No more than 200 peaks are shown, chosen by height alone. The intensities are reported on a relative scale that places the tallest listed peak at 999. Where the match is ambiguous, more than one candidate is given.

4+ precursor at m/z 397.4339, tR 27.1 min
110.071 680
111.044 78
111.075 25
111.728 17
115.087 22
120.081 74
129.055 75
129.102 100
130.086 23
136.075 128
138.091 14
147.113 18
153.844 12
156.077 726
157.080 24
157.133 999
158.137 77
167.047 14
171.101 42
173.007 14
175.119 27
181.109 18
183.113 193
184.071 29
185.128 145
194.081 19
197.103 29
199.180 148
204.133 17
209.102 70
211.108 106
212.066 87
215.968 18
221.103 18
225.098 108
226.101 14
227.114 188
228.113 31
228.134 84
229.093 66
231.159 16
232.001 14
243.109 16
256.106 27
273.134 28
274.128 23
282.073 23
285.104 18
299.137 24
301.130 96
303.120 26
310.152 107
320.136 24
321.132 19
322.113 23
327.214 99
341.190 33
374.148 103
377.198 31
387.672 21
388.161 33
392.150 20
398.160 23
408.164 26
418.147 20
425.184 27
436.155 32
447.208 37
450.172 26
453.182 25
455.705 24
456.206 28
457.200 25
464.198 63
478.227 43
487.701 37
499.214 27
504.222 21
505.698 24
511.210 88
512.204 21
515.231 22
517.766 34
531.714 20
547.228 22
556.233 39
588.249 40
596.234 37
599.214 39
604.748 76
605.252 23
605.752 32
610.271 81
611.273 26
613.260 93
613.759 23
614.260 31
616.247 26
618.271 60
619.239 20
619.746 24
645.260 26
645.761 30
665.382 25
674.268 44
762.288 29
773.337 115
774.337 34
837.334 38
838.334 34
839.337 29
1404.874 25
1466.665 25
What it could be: {"ALLNNSHYYHM[+15.9949]AH": 0.99}
Modifications: oxidation on M11 | Chemical formula: C70H99N21O20S | Theoretical neutral mass: 1585.7096 Da | Precursor mass error: -2.0 ppm | Bond coverage: 9 of 12 | Protein match: Dihydrolipoyl dehydrogenase, mitochondrial (DLD, P09622) | Taxon: Homo sapiens
Fragment assignments: 156.077: y(1) | 227.114: y(2) | 374.148: y(3) | 511.210: y(4) | 256.106: y(4)++ | 674.268: y(5) | 837.334: y(6) | 487.701: y(7)++ | 645.260: y(10)++ | 185.128: b(2) | 209.102: y(2)-H2O | 310.152: y(3)-CH4SO | 447.208: y(4)-CH4SO | 610.271: y(5)-CH4SO | 773.337: y(6)-CH4SO | 613.260: y(10)-CH4SO++ | 157.133: a(2) | 197.103: int SH-CO | 225.098: int SH | 228.134: int LN | 229.093: int NN | 273.134: int HY-CO | 285.104: int HM[+15.9949] | 301.130: int HY | 388.161: int SHY | 453.182: int NNSH | 110.071: H immonium | 136.075: Y immonium | 111.075: H immonium isotope | 157.080: y(1) isotope | 158.137: a(2) isotope | 226.101: int SH isotope | 611.273: y(5)-CH4SO isotope | 613.759: y(10)-CH4SO++ isotope | 614.260: y(10)-CH4SO++ 2nd isotope | 645.761: y(10)++ isotope | 774.337: y(6)-CH4SO isotope | 838.334: y(6) isotope | 839.337: y(6) 2nd isotope

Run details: The material is from Homo sapiens. Peptides were fragmented with HCD.